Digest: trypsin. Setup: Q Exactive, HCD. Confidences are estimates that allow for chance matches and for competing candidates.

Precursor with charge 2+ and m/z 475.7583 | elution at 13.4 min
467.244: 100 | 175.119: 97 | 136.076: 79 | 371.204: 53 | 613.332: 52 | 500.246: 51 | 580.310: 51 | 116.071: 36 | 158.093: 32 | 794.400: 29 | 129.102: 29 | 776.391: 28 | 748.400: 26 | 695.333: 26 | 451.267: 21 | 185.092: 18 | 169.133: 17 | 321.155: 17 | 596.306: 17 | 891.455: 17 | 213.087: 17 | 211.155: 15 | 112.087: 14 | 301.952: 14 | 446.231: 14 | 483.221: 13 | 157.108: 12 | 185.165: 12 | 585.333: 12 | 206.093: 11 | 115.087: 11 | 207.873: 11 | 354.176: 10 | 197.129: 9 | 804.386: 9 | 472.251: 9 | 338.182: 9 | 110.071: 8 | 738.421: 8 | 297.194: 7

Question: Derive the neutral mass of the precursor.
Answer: It is 949.502 Da, since (m/z − 1.00728) × 2 gives that value.

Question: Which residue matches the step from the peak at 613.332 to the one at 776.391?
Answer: With a residue mass of 163.063, tyrosine (Y) matches the gap of 163.059.

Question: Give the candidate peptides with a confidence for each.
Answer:
* RVDELYR: near certain, 99%

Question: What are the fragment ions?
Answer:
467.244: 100 parent-17(2+) | 175.119: 97 y1 | 136.076: 79 immonium Y | 371.204: 53 b3 | 613.332: 52 b5 | 500.246: 51 b4 | 580.310: 51 y4 | 116.071: 36 unknown | 158.093: 32 y1-17 | 794.400: 29 y6 | 129.102: 29 unknown | 776.391: 28 b6 | 748.400: 26 a6 | 695.333: 26 y5 | 451.267: 21 y3 | 185.092: 18 unknown | 169.133: 17 unknown | 321.155: 17 y2-17 | 596.306: 17 b5-17 | 891.455: 17 unknown | 213.087: 17 unknown | 211.155: 15 unknown | 112.087: 14 immonium R-17 | 301.952: 14 unknown | 446.231: 14 unknown | 483.221: 13 b4-17 | 157.108: 12 y1-18 | 185.165: 12 unknown | 585.333: 12 a5 | 206.093: 11 unknown | 115.087: 11 unknown | 207.873: 11 unknown | 354.176: 10 b3-17 | 197.129: 9 unknown | 804.386: 9 unknown | 472.251: 9 a4 | 338.182: 9 y2 | 110.071: 8 unknown | 738.421: 8 unknown | 297.194: 7 unknown

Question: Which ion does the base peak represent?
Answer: At m/z 467.244: parent-17(2+), corresponding to the whole peptide after loss of ammonia.